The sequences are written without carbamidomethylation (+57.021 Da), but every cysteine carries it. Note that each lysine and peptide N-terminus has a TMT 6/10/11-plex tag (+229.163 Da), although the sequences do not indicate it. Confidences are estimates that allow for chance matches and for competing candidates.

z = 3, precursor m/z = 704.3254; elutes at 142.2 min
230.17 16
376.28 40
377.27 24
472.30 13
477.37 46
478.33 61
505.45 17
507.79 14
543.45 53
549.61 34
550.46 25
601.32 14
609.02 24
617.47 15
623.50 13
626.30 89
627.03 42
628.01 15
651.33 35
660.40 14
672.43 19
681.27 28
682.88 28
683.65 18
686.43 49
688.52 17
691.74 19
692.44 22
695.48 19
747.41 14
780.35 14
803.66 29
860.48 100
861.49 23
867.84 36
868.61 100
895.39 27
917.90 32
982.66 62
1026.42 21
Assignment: SSMPDLPGAMDEPYDTR
Estimated confidence: highly likely, 90%
Runners-up: none
Molecular formula: C86[13C]4H140N21[15N]O32S2
Calculated mass: 2109.9550 Da
Observed mass: 2109.954 Da
Stretches of unproven order: S1-D5, P7-G8, P13-R17
Fragment ions:
a2: 376.28
b8(2+): 507.79
b9(2+): 543.45
y9(2+): 549.61
b10(2+): 609.02
y11-18(2+): 617.47
y11(2+): 626.30
y5: 651.33
y12(2+): 682.88
b5: 747.41
y6: 780.35
b6: 860.48
b6 iso1: 861.49
y7: 895.39
y8: 1026.42

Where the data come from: Source organism: Mus musculus. enzyme=trypsin. Spectra were acquired by CID fragmentation; the instrument was Orbitrap Fusion Lumos. Fragment masses are of low resolution, good to about 0.5 m/z.